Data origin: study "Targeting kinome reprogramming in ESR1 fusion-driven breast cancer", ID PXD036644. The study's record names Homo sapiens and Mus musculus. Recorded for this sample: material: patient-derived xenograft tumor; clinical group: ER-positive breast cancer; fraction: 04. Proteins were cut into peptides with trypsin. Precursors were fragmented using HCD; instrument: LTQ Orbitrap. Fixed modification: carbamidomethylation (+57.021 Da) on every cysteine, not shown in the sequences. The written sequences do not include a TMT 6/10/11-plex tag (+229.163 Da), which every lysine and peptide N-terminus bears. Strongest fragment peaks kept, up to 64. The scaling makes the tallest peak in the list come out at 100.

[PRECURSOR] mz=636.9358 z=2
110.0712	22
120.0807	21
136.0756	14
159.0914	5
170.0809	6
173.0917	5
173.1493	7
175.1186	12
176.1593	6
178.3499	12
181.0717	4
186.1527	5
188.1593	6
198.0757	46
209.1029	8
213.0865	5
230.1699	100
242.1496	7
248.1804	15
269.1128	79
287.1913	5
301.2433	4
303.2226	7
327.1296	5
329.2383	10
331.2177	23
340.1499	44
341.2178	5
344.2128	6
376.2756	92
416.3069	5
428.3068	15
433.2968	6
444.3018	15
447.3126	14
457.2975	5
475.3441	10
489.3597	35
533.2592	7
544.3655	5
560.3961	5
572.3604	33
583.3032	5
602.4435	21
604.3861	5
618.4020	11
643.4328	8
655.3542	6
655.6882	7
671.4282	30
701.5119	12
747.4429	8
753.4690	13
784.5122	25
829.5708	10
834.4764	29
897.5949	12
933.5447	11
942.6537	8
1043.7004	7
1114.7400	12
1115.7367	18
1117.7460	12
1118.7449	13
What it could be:
  TLQVLIK - fair, 65%
  TIQVILK - speculative, 35%
Measured neutral mass: 1271.857 Da
Ions assigned for the first candidate: whole tag = 230.17 | y1 = 376.28 | y2 = 489.36 | b3 = 572.36 | b4 = 671.43 | b5 = 784.51 | b1 = 331.22 | y3 = 602.44 | b2 = 444.30 | y4 = 701.51 | b6 = 897.59 | y5 = 829.57 | a4 = 643.43 | y6 = 942.65 | a1 = 303.22 | a3 = 544.37 | a2 = 416.31 | LQV internal = 341.22